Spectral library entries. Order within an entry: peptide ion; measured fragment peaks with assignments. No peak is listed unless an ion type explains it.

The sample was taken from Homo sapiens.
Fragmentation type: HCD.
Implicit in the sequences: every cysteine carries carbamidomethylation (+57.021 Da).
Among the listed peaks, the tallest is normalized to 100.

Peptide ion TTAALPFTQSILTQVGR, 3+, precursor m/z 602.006
120.082	22	imm. F
157.098	10	internal VG
175.106	11	a2
175.121	24	y1
185.093	28	b2-H2O
203.104	14	b2
217.135	23	internal PF-CO
230.115	16	internal TQ
232.142	19	y2
245.130	14	internal PF
256.130	21	b3-H2O
274.141	9	b3
327.170	12	b4-H2O
331.210	24	y3
345.178	19	b4
440.253	17	b5-H2O
458.261	11	b5
459.269	23	y4
474.236	10	internal PFTQ
560.319	84	y5
673.403	100	y6
786.488	28	y7
873.519	36	y8
1102.630	8	y10
Match probability: 99%

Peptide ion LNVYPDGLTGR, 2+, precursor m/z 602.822
136.077	9	imm. Y
158.093	1	y1-NH3
175.120	5	y1
186.125	4	internal NV-CO
200.140	5	a2
211.109	14	b2-NH3
213.088	2	internal PD
214.119	3	internal NV
228.136	100	b2
235.145	4	internal VY-CO
263.140	1	internal VY
270.110	2	internal PDG
299.210	2	a3
310.176	2	b3-NH3
316.164	2	y3-NH3
327.205	28	b3
333.190	3	y3
358.193	5	y7(2+)
377.185	3	internal NVY
439.724	2	y8(2+)
486.270	2	y5-NH3
503.297	62	y5
618.322	9	y6
697.366	2	y7-H2O
698.351	3	y7-NH3
715.377	99	y7
861.418	2	y8-NH3
878.441	31	y8
977.510	16	y9
Match probability: 99%